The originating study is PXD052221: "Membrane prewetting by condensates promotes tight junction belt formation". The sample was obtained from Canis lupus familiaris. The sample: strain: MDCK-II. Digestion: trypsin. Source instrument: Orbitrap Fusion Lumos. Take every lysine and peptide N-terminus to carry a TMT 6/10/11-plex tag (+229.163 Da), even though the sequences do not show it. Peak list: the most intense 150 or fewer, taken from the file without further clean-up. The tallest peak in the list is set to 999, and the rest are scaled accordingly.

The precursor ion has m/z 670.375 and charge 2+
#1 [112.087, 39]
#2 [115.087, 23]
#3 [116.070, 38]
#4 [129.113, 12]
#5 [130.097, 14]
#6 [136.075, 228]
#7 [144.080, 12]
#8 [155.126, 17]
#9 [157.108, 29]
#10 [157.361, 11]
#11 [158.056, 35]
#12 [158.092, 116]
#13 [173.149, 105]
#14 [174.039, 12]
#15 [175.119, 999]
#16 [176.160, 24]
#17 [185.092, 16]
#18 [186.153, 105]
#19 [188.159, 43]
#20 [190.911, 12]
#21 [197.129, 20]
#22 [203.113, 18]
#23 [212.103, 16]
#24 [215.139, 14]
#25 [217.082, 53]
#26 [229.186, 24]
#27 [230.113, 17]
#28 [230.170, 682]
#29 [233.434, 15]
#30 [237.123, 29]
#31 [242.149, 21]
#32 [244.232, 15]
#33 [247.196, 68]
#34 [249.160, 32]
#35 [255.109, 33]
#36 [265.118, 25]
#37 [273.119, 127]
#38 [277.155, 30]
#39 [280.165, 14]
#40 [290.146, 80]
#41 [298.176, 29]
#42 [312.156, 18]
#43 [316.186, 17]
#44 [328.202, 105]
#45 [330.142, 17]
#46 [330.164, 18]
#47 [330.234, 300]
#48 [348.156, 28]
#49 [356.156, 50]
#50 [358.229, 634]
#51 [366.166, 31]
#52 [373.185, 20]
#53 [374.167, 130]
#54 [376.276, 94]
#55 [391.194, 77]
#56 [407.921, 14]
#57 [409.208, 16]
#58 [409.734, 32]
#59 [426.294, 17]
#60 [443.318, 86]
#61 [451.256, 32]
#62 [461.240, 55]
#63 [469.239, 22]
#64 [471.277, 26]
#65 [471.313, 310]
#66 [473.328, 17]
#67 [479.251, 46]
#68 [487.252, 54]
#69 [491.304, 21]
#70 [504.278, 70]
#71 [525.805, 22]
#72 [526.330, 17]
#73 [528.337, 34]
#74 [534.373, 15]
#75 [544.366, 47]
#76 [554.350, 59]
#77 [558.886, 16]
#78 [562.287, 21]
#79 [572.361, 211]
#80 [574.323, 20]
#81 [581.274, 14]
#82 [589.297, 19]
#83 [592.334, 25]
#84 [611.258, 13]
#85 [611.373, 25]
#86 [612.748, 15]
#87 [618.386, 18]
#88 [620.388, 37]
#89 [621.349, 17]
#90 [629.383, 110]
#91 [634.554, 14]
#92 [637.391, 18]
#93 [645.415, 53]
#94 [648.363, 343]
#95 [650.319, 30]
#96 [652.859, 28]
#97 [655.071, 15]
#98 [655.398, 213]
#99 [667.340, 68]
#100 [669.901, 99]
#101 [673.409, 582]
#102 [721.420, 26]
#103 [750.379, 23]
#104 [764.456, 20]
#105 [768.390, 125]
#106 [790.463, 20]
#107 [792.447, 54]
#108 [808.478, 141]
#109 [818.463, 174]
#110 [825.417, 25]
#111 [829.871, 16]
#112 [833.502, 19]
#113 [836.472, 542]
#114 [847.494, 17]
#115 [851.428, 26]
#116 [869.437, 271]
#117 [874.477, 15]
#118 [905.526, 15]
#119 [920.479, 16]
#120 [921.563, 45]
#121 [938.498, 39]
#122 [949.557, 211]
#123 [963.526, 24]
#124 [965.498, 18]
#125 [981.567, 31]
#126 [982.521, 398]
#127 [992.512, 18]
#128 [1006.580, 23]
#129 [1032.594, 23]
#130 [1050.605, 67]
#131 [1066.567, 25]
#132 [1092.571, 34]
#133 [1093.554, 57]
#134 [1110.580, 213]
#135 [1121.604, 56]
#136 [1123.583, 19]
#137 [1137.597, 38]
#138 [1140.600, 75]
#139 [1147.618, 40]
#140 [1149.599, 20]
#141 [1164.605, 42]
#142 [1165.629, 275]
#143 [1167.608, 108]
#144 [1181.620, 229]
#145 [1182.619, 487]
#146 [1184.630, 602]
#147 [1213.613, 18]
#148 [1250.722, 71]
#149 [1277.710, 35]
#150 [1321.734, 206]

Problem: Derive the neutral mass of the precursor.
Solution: 1338.735 Da, calculated as (m/z − 1.00728) × 2.

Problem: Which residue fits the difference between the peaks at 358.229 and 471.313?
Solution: It works out to 113.084, which fits leucine or isoleucine (L/I) (residue mass 113.084).

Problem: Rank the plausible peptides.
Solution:
#1 QLTTYLTDR - confident, 99%

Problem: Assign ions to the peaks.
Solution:
y1	175.119
y2	290.146
y3	391.194
y4	504.278
y5	667.340
y6	768.390
y7	869.437
y8	982.521
b1	358.229
b2	471.313
b3	572.361
b4	673.409
b5	836.472
b6	949.557
b7	1050.605
b8	1165.629
y1-H2O	157.108
y1-NH3	158.092
y2-NH3	273.119
y3-H2O	373.185
y3-NH3	374.167
y4-NH3	487.252
y5-NH3	650.319
y6-H2O	750.379
y7-H2O	851.428
y8-NH3	965.498
b3-H2O	554.350
b4-H2O	655.398
b5-H2O	818.463
b7-H2O	1032.594
b8-H2O	1147.618
a1	330.234
a2	443.318
a3	544.366
a4	645.415
a5	808.478
a6	921.563
internal LT-H2O	197.129
internal LT	215.139
internal TD	217.082
internal TY-CO	237.123
internal YL-CO	249.160
internal TY	265.118
internal YL	277.155
internal LTT-H2O	298.176
internal LTD-H2O	312.156
internal LTT	316.186
internal LTD	330.164
internal TTY-H2O	348.156
internal TTY	366.166
internal LTTY	479.251
Imm-R-NH3	112.087
Imm-R	129.113
Imm-Y	136.075
whole tag	230.170